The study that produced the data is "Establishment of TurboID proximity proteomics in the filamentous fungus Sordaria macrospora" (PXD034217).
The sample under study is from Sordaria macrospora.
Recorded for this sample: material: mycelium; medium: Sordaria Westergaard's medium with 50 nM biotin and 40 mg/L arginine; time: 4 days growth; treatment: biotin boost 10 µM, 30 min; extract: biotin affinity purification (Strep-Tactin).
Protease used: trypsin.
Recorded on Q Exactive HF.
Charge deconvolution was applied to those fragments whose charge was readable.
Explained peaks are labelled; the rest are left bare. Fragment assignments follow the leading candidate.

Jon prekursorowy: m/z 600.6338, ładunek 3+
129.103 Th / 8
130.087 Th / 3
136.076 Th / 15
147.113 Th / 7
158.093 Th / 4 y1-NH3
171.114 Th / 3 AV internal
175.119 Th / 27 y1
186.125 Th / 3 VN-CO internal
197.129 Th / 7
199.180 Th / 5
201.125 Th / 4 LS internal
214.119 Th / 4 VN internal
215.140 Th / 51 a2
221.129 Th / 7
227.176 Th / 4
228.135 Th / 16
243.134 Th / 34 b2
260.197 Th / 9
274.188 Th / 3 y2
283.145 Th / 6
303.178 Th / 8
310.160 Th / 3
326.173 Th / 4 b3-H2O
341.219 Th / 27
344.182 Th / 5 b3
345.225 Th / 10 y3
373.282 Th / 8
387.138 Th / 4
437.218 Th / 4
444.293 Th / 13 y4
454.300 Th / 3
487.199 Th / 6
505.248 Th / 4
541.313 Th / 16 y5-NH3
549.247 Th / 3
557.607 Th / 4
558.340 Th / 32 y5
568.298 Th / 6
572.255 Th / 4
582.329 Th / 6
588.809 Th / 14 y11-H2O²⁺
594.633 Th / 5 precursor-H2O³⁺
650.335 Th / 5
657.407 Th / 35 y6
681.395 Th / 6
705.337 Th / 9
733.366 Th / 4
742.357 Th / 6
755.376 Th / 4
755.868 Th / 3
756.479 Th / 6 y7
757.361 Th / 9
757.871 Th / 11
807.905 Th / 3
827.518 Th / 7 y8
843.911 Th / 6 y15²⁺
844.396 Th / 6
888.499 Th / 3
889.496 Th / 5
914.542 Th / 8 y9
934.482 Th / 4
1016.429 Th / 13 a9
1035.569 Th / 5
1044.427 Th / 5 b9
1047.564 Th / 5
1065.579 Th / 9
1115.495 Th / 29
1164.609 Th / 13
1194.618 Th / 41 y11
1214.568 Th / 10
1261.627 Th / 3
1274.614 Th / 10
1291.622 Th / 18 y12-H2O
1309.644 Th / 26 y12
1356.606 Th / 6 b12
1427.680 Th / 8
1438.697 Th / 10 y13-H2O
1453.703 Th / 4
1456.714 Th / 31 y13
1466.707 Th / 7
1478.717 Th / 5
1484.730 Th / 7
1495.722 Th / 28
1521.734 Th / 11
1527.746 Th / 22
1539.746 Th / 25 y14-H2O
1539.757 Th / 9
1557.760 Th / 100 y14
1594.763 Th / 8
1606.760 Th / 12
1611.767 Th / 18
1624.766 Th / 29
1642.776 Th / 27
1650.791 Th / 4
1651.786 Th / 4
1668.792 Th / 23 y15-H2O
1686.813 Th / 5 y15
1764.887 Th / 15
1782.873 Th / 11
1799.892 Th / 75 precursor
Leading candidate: LETFDELSAVVNVAVR, carrying a calcium ion in place of two protons (+37.947 Da) at an undetermined site (highly likely)
Source protein: Biotin carboxylase (SMACR_09567, A0A8S8ZG96); Location: 1231-1246; Taxon: Sordaria macrospora